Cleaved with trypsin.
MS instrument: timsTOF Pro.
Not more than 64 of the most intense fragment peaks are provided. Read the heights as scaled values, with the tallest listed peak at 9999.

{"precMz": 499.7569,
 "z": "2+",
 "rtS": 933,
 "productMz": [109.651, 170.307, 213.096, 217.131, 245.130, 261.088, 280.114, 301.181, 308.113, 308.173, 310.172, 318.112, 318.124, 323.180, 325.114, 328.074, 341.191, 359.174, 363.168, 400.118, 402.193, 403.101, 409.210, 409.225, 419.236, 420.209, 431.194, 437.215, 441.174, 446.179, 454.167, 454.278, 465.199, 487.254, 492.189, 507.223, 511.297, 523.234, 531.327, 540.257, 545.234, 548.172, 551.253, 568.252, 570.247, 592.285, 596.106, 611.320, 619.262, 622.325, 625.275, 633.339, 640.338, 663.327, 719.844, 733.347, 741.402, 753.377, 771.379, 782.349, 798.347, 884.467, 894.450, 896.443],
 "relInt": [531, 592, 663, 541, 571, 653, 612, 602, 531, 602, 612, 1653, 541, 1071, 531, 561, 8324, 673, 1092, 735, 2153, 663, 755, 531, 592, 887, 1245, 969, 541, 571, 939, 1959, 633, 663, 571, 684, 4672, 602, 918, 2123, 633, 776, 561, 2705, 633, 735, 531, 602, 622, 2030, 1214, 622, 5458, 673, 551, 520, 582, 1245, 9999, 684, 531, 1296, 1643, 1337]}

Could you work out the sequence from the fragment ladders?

The neutral mass of the precursor (m/z 499.7569, 2+) is 997.499 Da.

y series read C-terminus first; origin at water plus a proton (19.018):
y(n) 341.191: +322.173 = residues left unassigned
y(n) 454.278: +113.087 = L/I
y(n) 511.297: +57.019 = G
y(n) 640.338: +129.041 = E
y(n) 771.379: +131.041 = M
y(n) 884.467: +113.088 = L/I
Spacing between the final y ion and MH+: 114.04 = N

b ladder as read from the N-terminus, with a proton (1.007) as the base:
b(n) 359.174: +358.167 = residues left unassigned
b(n) 545.234: +186.060 = a gap that could be W, or A + D, or E + G

Reading, N- to C-terminus: NLMEGL[gap 322.173] (unresolved stretches are given as masses). Read L as L or I.

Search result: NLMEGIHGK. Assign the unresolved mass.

HGK accounts for the 322.173 gap (calc. 322.175).
Calculated mass 997.502 Da; observed 997.499 Da.

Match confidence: 0.99
Assignments: 245.130 = LM internal, 261.088 = ME internal, 308.173 = GIH internal, 318.112 = MEG internal, 323.180 = y3-H2O, 341.191 = y3, 359.174 = b3, 431.194 = LMEG internal, 437.215 = EGIH internal, 454.278 = y4, 511.297 = y5, 545.234 = b5, 622.325 = y6-H2O, 640.338 = y6, 753.377 = y7-H2O, 771.379 = y7, 884.467 = y8